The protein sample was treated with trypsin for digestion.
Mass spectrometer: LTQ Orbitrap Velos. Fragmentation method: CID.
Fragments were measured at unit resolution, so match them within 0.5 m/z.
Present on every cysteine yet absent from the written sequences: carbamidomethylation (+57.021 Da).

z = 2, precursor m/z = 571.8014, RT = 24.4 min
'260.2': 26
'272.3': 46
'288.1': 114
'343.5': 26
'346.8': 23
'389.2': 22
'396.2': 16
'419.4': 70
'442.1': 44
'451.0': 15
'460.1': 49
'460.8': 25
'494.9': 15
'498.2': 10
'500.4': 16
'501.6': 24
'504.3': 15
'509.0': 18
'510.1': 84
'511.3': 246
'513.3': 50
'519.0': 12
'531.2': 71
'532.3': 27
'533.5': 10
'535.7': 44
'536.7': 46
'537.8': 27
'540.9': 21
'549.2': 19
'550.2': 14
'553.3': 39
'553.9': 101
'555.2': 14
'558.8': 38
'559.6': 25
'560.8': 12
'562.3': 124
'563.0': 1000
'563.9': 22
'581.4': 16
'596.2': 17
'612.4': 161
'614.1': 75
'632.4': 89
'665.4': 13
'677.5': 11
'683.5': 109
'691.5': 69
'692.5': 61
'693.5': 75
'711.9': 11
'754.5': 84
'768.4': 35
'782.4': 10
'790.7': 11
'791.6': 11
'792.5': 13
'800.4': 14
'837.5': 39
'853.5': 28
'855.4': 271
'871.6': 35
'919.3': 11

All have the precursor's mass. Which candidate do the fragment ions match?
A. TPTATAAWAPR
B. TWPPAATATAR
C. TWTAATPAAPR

C, peptide TWTAATPAAPR. Matches (b and y ions) = 5 for A, 6 for B and 14 for C.

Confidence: 0.99
Fragment annotation: {"a2": 260.2, "y2": 272.3, "b2": 288.1, "b3": 389.2, "y5": 511.3, "b5-H2O": 513.3, "b5": 531.2, "b5 iso1": 532.3, "precursor-H2O 2+": 563.0, "y6": 612.4, "b6": 632.4, "y7": 683.5, "y8": 754.5, "y9-H2O": 837.5, "b9-H2O": 853.5, "y9": 855.4, "b9": 871.6}